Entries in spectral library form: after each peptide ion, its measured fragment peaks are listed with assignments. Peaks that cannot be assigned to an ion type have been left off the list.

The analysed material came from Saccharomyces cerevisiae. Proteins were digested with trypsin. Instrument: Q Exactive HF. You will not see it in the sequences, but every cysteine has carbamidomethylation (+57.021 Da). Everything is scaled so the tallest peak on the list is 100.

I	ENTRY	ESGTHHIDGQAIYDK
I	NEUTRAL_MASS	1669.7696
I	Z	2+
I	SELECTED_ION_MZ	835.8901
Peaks
129.102;73 [y1-H2O]
136.076;47 [Y immonium]
147.113;83 [y1]
186.087;8 [GQ internal]
223.156;15 [HI-CO internal]
244.129;16 [y2-H2O]
251.151;12 [HI internal]
257.124;9 [GQA internal]
262.139;100 [y2]
301.115;10 [DGQ internal]
372.153;12 [DGQA internal]
425.203;100 [y3]
430.186;12 [b8-H2O 2+]
494.198;19 [b5-H2O]
522.730;41 [b10-H2O 2+]
531.734;37 [b10 2+]
538.288;16 [y4]
567.252;34 [b11 2+]
609.328;12 [y5]
621.271;30 [a6]
631.258;37 [b6-H2O]
649.269;47 [b6]
744.341;15 [b7-H2O]
762.359;12 [b7]
859.368;35 [b8-H2O]
877.379;14 [b8]
909.434;14 [y8]
934.408;18 [b9]
1022.518;14 [y9]
1044.450;16 [b10-H2O]
1062.457;31 [b10]
1115.489;17 [b11-H2O]
1133.497;18 [b11]
Conf.: secure, 99%

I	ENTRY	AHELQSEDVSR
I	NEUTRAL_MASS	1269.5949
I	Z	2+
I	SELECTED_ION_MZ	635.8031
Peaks
110.071;78 [H immonium]
175.119;17 [y1]
209.103;100 [b2]
338.146;34 [b3]
361.219;13 [y3]
692.319;12 [y6]
933.465;14 [y8]
1062.500;15 [y9]
Conf.: secure, 99%